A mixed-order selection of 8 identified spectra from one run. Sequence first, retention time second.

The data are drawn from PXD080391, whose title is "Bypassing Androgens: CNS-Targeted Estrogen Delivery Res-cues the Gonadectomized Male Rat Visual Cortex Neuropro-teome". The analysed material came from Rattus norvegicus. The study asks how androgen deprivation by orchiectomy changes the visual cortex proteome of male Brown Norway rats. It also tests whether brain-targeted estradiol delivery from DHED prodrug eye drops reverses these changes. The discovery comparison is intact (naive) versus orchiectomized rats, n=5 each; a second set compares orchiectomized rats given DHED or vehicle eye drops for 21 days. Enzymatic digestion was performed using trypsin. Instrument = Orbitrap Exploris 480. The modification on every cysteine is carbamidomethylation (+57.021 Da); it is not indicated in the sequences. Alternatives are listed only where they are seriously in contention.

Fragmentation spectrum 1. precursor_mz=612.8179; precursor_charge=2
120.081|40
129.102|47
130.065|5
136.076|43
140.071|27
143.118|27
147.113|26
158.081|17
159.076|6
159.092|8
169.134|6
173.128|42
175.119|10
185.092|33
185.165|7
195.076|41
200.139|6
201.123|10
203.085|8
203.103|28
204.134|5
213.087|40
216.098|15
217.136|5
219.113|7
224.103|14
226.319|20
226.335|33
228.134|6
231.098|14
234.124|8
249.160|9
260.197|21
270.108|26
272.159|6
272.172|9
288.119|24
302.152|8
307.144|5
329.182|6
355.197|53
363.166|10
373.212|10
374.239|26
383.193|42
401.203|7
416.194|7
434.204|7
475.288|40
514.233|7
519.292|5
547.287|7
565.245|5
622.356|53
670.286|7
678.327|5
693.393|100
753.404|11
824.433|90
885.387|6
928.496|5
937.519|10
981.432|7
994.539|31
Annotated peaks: y1+ = 147.113 | y2+ = 260.197 | y3+ = 374.239 | y4+ = 475.288 | y5+ = 622.356 | y6+ = 693.393 | y7+ = 824.433 | y8+ = 937.519 | y9+ = 994.539 | b2+ = 231.098 | b3+ = 288.119 | b4+ = 401.203 | y1-H2O+ = 129.102 | b2-H2O+ = 213.087 | b3-H2O+ = 270.108 | b4-H2O+ = 383.193 | b5-H2O+ = 514.233 | a2+ = 203.103 | internal TG = 159.076 | internal NL-CO = 200.139 | internal MA = 203.085 | internal TN = 216.098 | internal AF = 219.113 | internal NL = 228.134 | internal TGL = 272.159 | internal GLM = 302.152 | internal TNL = 329.182 | internal FTN = 363.166 | internal AFTN = 434.204 | immonium F = 120.081
Proposed peptide: ETGLMAFTNLK
Probability correct: 99%
Elution time: 69.3 minutes

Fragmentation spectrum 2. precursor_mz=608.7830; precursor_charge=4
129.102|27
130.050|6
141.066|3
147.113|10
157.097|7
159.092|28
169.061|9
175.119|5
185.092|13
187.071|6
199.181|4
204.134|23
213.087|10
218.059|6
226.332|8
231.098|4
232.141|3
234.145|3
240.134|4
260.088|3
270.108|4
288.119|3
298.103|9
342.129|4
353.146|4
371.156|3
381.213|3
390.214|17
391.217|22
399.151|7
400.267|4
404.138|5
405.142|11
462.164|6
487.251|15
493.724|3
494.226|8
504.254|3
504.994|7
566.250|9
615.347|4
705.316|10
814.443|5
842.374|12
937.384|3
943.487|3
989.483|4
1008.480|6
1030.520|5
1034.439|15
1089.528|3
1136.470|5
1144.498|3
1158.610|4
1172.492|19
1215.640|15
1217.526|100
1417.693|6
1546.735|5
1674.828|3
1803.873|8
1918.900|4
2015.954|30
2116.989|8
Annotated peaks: y1+ = 147.113 | y4+ = 487.251 | y5+ = 615.347 | y7+ = 814.443 | y8+ = 943.487 | y9+ = 1030.520 | y10+ = 1158.610 | y13+ = 1417.693 | y14+ = 1546.735 | y15+ = 1674.828 | y16+ = 1803.873 | y17+ = 1918.900 | y18+ = 2015.954 | y18++ = 1008.480 | y19+ = 2116.989 | b2+ = 187.071 | y1-H2O+ = 129.102 | b2-H2O+ = 169.061 | b3-H2O+ = 298.103 | b4-H2O+ = 399.151 | a3+ = 288.119 | internal SGD = 260.088 | internal PDE = 342.129
Proposed peptide: EGETPDEKESGDKSEAQKPNEK
Probability correct: 99%
Elution time: 17.2 minutes

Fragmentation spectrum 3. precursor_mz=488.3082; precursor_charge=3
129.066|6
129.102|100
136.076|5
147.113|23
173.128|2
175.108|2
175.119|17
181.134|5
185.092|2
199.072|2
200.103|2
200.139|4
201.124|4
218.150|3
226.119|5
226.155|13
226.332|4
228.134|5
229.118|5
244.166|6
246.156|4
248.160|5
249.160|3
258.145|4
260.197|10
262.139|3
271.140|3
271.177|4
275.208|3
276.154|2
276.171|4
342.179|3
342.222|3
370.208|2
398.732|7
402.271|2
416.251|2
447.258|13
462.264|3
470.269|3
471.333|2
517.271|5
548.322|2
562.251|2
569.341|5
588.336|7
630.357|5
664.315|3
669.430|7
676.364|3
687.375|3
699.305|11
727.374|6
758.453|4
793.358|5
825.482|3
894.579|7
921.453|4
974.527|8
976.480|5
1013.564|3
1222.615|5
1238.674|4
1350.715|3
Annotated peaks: y1+ = 147.113 | y2+ = 275.208 | y4+ = 471.333 | y6+ = 669.430 | y8+ = 894.579 | b2+ = 200.139 | b3+ = 271.177 | b6+ = 470.269 | b7+ = 569.341 | y1-H2O+ = 129.102 | b7-H2O++ = 276.171
Proposed peptide: KAAGAAVPKPTPVKK
Probability correct: 99%
Elution time: 15.7 minutes

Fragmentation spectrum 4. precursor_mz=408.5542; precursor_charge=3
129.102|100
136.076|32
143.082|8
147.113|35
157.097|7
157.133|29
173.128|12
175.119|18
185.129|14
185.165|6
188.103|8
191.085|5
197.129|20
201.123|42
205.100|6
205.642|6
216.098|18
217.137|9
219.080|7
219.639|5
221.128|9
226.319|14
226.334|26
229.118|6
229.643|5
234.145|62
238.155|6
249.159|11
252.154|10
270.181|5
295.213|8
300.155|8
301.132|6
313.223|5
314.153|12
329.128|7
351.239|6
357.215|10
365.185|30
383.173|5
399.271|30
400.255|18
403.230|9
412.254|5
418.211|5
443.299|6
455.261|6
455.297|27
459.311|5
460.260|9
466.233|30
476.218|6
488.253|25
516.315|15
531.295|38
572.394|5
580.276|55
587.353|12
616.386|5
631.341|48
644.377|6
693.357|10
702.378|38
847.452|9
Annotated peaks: y1+ = 147.113 | y2+ = 234.145 | y3+ = 365.185 | y4+ = 466.233 | y5+ = 580.276 | y6+ = 693.357 | b3+ = 313.223 | b4+ = 400.255 | b5+ = 531.295 | b6+ = 644.377 | y1-H2O+ = 129.102 | b3-H2O+ = 295.213 | a6+ = 616.386 | internal KLSM = 460.260
Proposed peptide: AKLSMINTMSK
Probability correct: 99%
Elution time: 36.2 minutes

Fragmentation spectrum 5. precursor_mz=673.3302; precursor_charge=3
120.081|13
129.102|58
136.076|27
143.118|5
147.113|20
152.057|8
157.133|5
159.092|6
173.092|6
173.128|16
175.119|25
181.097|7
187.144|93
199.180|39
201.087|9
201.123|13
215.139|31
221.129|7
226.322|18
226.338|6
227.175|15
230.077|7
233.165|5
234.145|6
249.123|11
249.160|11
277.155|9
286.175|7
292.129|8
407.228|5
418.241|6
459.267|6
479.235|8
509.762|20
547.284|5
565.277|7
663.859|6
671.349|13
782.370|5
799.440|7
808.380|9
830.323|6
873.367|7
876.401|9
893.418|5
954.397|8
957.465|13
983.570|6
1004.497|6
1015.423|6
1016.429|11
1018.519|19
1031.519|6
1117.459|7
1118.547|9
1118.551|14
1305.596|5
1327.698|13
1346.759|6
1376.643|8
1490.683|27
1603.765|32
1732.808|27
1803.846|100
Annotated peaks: y1+ = 175.119 | y4+ = 418.241 | y5+ = 547.284 | y8+ = 876.401 | y12+ = 1305.596 | y13+ = 1376.643 | y14+ = 1490.683 | y15+ = 1603.765 | y16+ = 1732.808 | y17+ = 1803.846 | b2+ = 215.139 | b3+ = 286.175 | y17-H2O++ = 893.418 | a2+ = 187.144 | internal AT = 173.092 | internal AE = 201.087
Proposed peptide: TLAEINASRADAEEEAATR
Probability correct: 99%
Elution time: 47.2 minutes

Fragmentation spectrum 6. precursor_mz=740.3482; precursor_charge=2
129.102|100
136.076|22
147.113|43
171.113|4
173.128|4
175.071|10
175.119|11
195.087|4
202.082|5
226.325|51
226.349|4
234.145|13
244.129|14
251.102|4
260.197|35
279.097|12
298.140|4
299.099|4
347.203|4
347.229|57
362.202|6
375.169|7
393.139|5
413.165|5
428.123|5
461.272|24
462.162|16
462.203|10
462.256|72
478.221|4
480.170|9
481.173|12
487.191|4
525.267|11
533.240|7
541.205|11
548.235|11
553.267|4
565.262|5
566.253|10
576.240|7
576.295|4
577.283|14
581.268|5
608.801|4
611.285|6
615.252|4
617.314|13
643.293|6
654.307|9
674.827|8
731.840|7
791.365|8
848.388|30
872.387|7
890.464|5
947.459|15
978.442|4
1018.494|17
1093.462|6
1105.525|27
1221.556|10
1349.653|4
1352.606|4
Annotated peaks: y1+ = 147.113 | y2+ = 234.145 | y3+ = 362.202 | y4+ = 525.267 | y5+ = 654.307 | y6+ = 791.365 | y7+ = 848.388 | y8+ = 947.459 | y9+ = 1018.494 | y10+ = 1105.525 | y10++ = 553.267 | y11++ = 617.314 | y12++ = 674.827 | b3+ = 375.169 | b4+ = 462.203 | b5+ = 533.240 | b9++ = 478.221 | y1-H2O+ = 129.102 | y11-NH3++ = 608.801 | precursor-NH3++ = 731.840 | internal GHEY = 487.191 | immonium Y = 136.076
Proposed peptide: MDKSAVGHEYQSK
Probability correct: 99%
Elution time: 18.9 minutes

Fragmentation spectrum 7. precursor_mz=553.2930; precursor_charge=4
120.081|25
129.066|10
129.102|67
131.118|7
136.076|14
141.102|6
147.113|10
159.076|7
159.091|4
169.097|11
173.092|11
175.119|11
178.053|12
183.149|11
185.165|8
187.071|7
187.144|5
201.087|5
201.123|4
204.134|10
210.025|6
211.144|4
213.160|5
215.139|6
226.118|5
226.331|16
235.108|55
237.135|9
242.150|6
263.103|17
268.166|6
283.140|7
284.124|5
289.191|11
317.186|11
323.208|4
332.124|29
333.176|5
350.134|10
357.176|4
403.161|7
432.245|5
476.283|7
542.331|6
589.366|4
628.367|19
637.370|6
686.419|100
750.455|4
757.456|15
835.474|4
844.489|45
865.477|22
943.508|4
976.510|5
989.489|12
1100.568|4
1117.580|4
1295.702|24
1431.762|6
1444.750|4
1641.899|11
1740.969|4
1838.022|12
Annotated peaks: y1+ = 147.113 | y2+ = 204.134 | y3+ = 333.176 | y4+ = 432.245 | y6+ = 628.367 | y12+ = 1295.702 | y15++ = 835.474 | y16+ = 1740.969 | y17+ = 1838.022 | b2+ = 129.066 | y1-H2O+ = 129.102 | immonium F = 120.081
Proposed peptide: AGEDPAVFKPPKMDVPVVEGK
Probability correct: 99%
Elution time: 62.3 minutes

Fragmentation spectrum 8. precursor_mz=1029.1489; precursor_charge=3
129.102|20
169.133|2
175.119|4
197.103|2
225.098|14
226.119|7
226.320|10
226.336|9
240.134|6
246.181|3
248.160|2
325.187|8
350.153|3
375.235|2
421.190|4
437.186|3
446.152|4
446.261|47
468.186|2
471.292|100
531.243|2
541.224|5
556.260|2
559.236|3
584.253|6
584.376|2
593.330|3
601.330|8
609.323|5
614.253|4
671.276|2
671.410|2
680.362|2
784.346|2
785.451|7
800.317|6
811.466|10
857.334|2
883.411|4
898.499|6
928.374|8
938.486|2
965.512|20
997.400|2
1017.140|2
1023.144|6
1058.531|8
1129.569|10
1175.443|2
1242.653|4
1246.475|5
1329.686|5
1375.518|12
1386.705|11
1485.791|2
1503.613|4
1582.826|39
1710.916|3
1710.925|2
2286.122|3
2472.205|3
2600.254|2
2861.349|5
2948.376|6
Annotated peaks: y1+ = 175.119 | y3+ = 375.235 | y5+ = 601.330 | y7+ = 811.466 | y8+ = 898.499 | y9+ = 1058.531 | y10+ = 1129.569 | y11+ = 1242.653 | y12+ = 1329.686 | y13+ = 1386.705 | y15+ = 1582.826 | y16+ = 1710.925 | y22+ = 2286.122 | y24+ = 2472.205 | y26+ = 2600.254 | y29+ = 2861.349 | y30+ = 2948.376 | b2+ = 225.098 | b7+ = 614.253 | b8+ = 671.276 | b9+ = 800.317 | b10+ = 857.334 | b11+ = 928.374 | b13+ = 1175.443 | b14+ = 1246.475 | b15+ = 1375.518 | b16+ = 1503.613 | b5-H2O+ = 468.186 | b12-H2O+ = 997.400 | a2+ = 197.103 | precursor-H2O+++ = 1023.144
Proposed peptide: HSSSSGAGEGASCAEKPVGSLACSPLPETVR
Probability correct: 99%
Elution time: 50.1 minutes